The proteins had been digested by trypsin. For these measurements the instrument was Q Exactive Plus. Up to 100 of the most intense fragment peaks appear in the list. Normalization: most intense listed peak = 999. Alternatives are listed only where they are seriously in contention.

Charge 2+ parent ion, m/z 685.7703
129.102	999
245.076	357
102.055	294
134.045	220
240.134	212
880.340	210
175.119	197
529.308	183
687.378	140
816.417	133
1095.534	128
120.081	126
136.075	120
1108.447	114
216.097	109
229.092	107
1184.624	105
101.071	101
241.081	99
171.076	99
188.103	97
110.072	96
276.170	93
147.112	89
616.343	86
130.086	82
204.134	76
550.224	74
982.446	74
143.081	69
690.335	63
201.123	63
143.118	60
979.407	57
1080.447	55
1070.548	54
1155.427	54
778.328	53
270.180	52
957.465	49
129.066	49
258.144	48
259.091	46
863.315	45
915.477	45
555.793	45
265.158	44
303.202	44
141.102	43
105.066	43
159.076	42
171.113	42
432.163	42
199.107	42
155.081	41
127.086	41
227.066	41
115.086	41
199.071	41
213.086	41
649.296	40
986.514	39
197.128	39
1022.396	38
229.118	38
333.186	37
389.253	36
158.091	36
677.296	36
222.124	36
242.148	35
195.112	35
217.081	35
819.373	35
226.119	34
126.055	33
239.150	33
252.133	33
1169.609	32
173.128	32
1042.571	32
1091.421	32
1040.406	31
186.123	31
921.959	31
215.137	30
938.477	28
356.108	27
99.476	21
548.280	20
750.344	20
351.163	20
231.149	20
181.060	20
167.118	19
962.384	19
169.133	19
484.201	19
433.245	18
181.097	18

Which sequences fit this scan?
NTDYRDDVEED (0.99)

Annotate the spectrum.
immonium E (102.055), y1+ (134.045), immonium Y (136.075), a2+ (188.103), b2-NH3+ (199.071), b2+ (216.097), y2-H2O+ (245.076), b7-NH3++ (432.163), internal DYRD (550.224), b7-NH3+ (863.315), b7+ (880.340), b8-NH3+ (962.384), b8+ (979.407), y8-H2O+ (1022.396), y8+ (1040.406), a9+ (1080.447), b9-NH3+ (1091.421), b9+ (1108.447), y9+ (1155.427)
Likely also present: EKEDLQKPTAVEASPVASR [z=3] - y1+ (175.119), b2+ (258.144), y3+ (333.186), y5+ (529.308), y6+ (616.343), y7+ (687.378), y8+ (816.417), y12+ (1184.624)